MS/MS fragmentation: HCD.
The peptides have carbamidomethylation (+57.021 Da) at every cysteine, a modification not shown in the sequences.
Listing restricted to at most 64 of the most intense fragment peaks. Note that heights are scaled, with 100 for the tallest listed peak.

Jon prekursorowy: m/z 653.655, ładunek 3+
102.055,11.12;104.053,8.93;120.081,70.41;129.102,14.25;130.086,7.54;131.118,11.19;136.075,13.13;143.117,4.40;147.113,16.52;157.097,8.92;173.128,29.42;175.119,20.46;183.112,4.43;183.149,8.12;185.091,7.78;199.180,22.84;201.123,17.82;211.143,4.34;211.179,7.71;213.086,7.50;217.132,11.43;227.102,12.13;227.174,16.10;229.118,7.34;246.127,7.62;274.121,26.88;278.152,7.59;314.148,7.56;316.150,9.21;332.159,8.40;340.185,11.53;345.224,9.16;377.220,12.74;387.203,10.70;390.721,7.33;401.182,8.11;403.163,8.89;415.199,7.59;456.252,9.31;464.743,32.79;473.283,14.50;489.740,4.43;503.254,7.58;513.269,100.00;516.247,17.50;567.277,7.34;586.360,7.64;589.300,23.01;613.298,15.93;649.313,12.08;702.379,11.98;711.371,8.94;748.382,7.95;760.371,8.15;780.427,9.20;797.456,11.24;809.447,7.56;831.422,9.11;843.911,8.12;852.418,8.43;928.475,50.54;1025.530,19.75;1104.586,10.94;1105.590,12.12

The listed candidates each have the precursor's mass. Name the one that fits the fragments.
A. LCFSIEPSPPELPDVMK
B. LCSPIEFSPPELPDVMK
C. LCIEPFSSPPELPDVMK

C, namely LCIEPFSSPPELPDVMK.

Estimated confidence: high, 99%
Assignments: y9(2+) = 513.269, imm. F = 120.081, y8 = 928.475, y8(2+) = 464.743, b2 = 274.121, y5 = 589.300, y9 = 1025.530, b4 = 516.247, y1 = 147.113, b5 = 613.298, y1-18 = 129.102, y3 = 377.220, EP internal = 227.102, PPELPD internal = 649.313, y6 = 702.379, IEP internal = 340.185, imm. E = 102.055, b3 = 387.203, y7 = 831.422, imm. M = 104.053, SP-28 internal = 157.097, CIE internal = 403.163, PFS internal = 332.159, b6 = 760.371, LP-28 internal = 183.149, SP internal = 185.091, a2 = 246.127, y2 = 278.152, PFS-18 internal = 314.148, y1-17 = 130.086, PD internal = 213.086, LP internal = 211.143